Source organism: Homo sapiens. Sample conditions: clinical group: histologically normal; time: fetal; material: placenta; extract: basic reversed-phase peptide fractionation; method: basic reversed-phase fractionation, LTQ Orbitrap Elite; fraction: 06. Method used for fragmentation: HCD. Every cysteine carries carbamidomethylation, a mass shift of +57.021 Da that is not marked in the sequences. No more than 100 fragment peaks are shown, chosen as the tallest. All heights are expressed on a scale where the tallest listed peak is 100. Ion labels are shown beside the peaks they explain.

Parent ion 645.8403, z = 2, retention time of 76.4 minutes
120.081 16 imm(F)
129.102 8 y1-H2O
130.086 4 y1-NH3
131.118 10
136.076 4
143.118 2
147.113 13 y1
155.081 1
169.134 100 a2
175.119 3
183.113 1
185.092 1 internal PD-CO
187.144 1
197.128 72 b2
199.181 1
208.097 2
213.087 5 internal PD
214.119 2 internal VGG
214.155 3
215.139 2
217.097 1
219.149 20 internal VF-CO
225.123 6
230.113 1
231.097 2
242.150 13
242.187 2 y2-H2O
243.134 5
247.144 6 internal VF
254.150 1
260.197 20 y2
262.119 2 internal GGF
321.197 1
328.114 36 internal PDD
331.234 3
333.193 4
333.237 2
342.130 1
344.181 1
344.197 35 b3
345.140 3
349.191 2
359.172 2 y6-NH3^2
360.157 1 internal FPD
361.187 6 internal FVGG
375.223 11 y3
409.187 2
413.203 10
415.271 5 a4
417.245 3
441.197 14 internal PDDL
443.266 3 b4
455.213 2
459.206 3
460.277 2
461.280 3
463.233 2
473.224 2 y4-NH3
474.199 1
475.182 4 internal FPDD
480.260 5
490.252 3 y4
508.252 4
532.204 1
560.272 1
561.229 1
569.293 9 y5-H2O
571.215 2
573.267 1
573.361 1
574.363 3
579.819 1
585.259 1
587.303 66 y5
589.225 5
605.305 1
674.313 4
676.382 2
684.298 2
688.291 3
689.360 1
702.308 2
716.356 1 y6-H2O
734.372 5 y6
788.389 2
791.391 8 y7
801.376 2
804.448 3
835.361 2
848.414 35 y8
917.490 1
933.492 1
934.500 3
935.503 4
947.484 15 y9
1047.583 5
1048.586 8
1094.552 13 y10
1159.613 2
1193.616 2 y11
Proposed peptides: {"PVFVGGFPDDLK": "very high"}
Modified residues: none
Formula: C62H91N13O17
Calculated monoisotopic mass: 1289.6656 Da
Precursor error: +0.4 ppm
Organism: Homo sapiens
Order not fixed by the main ion series: none